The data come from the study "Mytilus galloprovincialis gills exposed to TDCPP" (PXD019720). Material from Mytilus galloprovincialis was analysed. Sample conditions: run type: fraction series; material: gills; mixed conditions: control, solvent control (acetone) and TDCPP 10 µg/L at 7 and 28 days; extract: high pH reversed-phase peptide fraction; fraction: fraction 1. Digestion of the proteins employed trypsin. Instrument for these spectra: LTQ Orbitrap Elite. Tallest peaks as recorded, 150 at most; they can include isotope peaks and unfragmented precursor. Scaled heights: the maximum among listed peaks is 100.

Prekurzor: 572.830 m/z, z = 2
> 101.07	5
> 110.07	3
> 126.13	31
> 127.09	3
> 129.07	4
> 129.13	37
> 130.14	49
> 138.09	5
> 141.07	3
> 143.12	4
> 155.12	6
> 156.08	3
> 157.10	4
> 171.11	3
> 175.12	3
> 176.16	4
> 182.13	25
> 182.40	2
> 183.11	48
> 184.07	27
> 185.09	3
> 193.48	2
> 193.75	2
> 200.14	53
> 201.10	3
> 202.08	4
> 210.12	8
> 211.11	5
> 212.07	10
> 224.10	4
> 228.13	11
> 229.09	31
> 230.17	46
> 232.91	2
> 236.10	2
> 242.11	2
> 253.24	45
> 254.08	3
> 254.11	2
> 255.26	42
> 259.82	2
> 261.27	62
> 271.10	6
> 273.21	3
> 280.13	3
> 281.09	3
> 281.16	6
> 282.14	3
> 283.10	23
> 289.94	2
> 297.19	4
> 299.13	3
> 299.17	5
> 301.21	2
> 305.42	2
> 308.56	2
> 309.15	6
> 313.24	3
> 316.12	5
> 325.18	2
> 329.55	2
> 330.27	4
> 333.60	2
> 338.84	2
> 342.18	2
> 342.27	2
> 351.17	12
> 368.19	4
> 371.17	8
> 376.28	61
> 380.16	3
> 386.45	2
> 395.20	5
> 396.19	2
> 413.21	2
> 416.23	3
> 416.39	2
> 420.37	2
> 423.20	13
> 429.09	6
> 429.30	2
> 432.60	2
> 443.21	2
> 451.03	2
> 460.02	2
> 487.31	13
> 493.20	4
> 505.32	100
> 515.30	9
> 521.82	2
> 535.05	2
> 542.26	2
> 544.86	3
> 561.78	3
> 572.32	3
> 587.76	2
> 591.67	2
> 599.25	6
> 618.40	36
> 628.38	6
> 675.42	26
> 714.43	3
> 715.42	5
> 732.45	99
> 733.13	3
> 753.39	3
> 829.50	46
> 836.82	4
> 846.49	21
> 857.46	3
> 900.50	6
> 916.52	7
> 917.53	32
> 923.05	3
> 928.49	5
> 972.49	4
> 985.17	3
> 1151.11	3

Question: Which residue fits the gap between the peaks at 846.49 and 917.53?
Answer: gap=71.04; residue=alanine (A); residue mass=71.04

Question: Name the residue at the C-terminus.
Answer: That is lysine (K).

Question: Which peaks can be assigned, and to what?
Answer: y1 = 376.28, y2 = 505.32, y3 = 618.40, y4 = 732.45, y5 = 846.49, y6 = 917.53, b2 = 228.13, b3 = 299.17, b4 = 413.21, y2-H2O = 487.31, y4-H2O = 714.43, y4-NH3 = 715.42, y6-NH3 = 900.50, b2-H2O = 210.12, b2-NH3 = 211.11, b3-H2O = 281.16, b3-NH3 = 282.14, b4-H2O = 395.20, b4-NH3 = 396.19, a1 = 101.07, a2 = 200.14, VA-CO internal = 143.12, VA internal = 171.11, NN-CO internal = 201.10, NN internal = 229.09, NNI internal = 342.18, tag ion = 230.17, tag reporter = 126.13, tag reporter = 129.13, tag reporter = 130.14

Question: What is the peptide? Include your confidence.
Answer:
1) QVANNIEK(tmt) [99%]